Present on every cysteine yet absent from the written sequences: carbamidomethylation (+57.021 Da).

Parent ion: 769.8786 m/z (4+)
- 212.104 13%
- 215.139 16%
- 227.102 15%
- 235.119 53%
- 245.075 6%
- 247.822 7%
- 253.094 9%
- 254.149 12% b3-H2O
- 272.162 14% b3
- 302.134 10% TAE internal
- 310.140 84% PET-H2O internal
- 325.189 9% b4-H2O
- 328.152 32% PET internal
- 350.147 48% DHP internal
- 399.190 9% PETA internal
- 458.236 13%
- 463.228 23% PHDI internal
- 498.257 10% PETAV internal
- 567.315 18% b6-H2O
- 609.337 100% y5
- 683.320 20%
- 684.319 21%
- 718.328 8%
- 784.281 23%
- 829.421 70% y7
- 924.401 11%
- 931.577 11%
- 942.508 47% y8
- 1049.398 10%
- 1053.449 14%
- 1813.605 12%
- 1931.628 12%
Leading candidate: LGTAEIEDAM[Oxidation]ADHPAVPETAVIGYPHDIK (60%); alternatively none of these (40%)

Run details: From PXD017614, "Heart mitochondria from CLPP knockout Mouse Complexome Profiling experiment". This one is from Mus musculus. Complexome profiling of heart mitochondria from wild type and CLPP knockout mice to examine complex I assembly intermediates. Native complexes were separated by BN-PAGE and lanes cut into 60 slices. The sample was digested using trypsin. Acquired on Q Exactive. These are deconvoluted peaks, so an ion of higher charge, the precursor included, can appear at its 1+ m/z.